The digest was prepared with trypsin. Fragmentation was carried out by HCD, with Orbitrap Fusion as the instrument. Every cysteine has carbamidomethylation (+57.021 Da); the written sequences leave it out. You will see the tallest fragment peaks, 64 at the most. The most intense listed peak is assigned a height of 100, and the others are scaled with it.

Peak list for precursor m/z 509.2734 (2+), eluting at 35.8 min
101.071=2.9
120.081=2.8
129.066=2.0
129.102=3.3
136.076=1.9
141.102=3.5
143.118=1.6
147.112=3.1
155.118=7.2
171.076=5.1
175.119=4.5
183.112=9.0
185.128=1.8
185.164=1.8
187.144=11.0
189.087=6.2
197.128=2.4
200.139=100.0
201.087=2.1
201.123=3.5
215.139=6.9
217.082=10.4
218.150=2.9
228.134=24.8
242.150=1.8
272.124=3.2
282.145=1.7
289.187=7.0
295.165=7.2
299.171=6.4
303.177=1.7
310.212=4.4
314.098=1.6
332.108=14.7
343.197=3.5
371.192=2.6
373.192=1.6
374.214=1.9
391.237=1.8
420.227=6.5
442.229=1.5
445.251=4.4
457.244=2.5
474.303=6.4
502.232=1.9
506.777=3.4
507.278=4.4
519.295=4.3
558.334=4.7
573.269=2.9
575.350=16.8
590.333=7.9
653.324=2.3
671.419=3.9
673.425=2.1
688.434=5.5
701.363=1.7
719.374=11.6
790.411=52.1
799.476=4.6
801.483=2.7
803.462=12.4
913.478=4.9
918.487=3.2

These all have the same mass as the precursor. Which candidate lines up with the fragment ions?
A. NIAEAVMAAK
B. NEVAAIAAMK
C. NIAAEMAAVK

Answer: A (NIAEAVMAAK).

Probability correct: 0.99
Identified fragments:
  129.102 y1-18
  147.112 y1
  185.128 internal IA
  200.139 a2
  201.087 internal AE
  201.123 y2-17
  218.150 y2
  228.134 b2
  272.124 internal AEA
  282.145 b3-17
  289.187 y3
  299.171 b3
  371.192 internal AEAV
  373.192 internal AVMA
  420.227 y4
  519.295 y5
  590.333 y6
  701.363 y7-18
  719.374 y7
  790.411 y8